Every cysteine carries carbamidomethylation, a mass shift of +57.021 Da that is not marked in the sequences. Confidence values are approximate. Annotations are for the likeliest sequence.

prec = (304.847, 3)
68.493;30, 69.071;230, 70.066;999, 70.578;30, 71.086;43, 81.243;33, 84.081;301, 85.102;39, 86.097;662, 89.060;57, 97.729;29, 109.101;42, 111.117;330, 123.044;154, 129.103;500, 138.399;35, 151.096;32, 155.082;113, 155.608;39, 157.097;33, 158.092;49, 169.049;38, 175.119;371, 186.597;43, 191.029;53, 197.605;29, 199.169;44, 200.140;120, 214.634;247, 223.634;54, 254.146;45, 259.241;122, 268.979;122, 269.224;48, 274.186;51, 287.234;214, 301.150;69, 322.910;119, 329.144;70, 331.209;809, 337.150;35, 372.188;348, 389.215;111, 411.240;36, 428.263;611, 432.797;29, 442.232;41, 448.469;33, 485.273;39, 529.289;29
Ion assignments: 175.119 y1 +R, 274.186 y2 +V, 331.209 y3 +G, 428.263 y4 +P, 214.634 y4++, 200.140 b2 +AK, 372.188 b4 +GD, 186.597 b4++, 485.273 b5 +I, 158.092 y1-NH3, 411.240 y4-NH3, 129.103 int GV-CO, 155.082 int PG, 157.097 int GV, 301.150 int KGD, 70.066 P immonium, 84.081 K-NH3 immonium, 86.097 L/I immonium
Possible identities: {"AKGDIPGVR": 0.98}
Chemical formula: C39H69N13O12
Theoretical neutral mass: 911.5189 Da
Bonds covered: 6 of 8
Precursor neutral mass: 911.519 Da
Residues the ladder does not order: A1-K2, G3-D4

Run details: The biological source of the sample is Verticillium dahliae JR2. Sample details: strain: JR2; material: mycelium; medium: potato dextrose medium; time: 5 days growth; extract: GFP-Trap pull-down eluate. The digestion used trypsin. The measurements were made on Q Exactive HF. Charge deconvolution was applied to those fragments whose charge was readable.